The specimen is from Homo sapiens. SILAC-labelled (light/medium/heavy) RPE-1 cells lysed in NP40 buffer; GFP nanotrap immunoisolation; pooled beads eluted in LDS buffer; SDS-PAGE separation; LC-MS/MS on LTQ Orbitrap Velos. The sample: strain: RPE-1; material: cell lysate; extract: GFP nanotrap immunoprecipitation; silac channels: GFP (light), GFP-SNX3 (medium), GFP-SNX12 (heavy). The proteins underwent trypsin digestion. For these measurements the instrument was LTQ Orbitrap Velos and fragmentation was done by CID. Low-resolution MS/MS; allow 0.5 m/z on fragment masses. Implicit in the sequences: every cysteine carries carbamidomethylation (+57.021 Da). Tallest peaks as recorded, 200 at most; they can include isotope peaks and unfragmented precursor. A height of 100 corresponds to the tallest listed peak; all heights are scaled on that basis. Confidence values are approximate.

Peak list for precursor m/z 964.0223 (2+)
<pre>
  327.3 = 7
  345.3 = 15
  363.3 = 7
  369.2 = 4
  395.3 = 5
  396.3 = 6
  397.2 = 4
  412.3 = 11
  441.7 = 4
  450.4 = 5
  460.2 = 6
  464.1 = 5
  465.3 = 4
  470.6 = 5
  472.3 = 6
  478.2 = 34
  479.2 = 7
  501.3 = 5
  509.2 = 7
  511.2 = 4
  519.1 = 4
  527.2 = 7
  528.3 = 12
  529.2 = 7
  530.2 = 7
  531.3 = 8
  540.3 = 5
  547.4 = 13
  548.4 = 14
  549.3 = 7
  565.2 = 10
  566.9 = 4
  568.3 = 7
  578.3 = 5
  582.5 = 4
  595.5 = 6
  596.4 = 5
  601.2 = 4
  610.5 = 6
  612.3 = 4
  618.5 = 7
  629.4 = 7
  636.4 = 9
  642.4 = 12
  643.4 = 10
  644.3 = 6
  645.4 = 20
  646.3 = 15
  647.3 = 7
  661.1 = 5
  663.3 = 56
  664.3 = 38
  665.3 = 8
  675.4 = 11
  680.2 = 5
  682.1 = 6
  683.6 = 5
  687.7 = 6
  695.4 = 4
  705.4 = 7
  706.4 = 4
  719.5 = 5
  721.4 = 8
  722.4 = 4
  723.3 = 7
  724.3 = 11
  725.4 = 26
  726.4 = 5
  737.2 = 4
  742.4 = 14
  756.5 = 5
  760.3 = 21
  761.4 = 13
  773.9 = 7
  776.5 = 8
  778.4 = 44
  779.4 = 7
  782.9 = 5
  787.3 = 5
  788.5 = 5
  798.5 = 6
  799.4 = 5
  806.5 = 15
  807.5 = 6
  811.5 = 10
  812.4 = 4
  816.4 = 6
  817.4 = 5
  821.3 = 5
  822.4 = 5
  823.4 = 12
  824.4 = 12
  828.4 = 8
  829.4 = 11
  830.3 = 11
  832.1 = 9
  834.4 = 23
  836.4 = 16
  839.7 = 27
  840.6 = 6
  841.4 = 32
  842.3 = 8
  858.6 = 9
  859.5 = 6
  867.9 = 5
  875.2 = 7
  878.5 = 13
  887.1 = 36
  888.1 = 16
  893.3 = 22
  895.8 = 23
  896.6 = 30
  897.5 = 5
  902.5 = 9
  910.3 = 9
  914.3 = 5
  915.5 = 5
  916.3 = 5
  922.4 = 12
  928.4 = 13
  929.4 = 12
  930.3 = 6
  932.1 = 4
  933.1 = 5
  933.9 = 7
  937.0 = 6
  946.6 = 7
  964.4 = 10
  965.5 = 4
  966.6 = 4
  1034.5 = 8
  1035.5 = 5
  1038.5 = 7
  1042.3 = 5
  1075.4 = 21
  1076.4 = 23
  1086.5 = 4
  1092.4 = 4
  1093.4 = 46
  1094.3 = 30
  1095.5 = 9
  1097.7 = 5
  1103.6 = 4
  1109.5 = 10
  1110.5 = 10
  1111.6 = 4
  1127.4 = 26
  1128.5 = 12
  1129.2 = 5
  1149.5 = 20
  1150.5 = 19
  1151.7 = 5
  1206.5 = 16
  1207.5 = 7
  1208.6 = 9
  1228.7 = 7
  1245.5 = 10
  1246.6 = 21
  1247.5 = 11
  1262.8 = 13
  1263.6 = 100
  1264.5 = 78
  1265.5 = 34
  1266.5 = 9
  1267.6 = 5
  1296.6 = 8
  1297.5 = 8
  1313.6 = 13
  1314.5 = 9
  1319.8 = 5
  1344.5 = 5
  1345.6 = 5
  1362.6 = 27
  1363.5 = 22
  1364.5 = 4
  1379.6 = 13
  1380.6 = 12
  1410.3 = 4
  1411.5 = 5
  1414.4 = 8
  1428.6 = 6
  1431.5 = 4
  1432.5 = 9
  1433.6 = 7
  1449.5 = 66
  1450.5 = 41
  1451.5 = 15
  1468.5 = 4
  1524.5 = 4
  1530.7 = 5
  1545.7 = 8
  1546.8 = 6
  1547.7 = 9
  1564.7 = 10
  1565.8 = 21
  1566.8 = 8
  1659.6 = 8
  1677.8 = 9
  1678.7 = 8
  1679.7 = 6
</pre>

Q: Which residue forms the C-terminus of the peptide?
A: Lysine (K).

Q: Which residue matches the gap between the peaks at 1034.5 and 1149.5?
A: Gap: 115.0 | Match: aspartate (D) | Residue mass: 115.0

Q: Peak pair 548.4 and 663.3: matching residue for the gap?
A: The residue mass of aspartate (D) is 115.0, which matches the gap of 114.9.

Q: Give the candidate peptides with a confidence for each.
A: K[+8.0142]ILDSVGIEADDDR[+10.0083]LNK[+8.0142]
Posterior probability: 0.99

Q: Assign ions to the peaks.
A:
m/z 460.2: b4-H2O
m/z 478.2: b4
m/z 479.2: b4 M+1
m/z 530.2: y4-H2O
m/z 531.3: y4-NH3
m/z 547.4: y9++ or b5-H2O
m/z 548.4: y4
m/z 565.2: b5
m/z 636.4: a6
m/z 663.3: y5
m/z 721.4: b7
m/z 722.4: b7 M+1
m/z 725.4: y13++
m/z 760.3: y6-H2O
m/z 761.4: y6-H2O M+1
m/z 778.4: y6
m/z 779.4: y6 M+1
m/z 806.5: a8
m/z 816.4: b8-H2O
m/z 834.4: b8
m/z 887.1: b16++ or y16-H2O++
m/z 893.3: y7
m/z 895.8: y16++
m/z 1034.5: b10
m/z 1035.5: b10 M+1
m/z 1075.4: y9-H2O
m/z 1076.4: y9-NH3
m/z 1093.4: y9
m/z 1094.3: y9 M+1
m/z 1149.5: b11
m/z 1206.5: y10
m/z 1207.5: y10 M+1
m/z 1245.5: y11-H2O
m/z 1246.6: b12-H2O or y11-NH3
m/z 1263.6: y11
m/z 1344.5: y12-H2O
m/z 1345.6: y12-NH3
m/z 1362.6: y12
m/z 1363.5: y12 M+1
m/z 1379.6: b13
m/z 1380.6: b13 M+1
m/z 1449.5: y13
m/z 1450.5: y13 M+1
m/z 1545.7: b14
m/z 1546.8: b14 M+1
m/z 1564.7: y14
m/z 1677.8: y15
m/z 1678.7: y15 M+1

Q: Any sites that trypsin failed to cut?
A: No.

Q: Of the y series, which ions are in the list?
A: y4, y5, y6, y7, y9, y10, y11, y12, y13, y14, y15 and y16.

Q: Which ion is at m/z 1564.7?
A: m/z 1564.7 represents y14, namely the last 14 residues (DSVGIEADDDRLNK), charge 1+.

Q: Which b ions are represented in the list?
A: b4, b5, b7, b8, b10, b11, b13 and b14.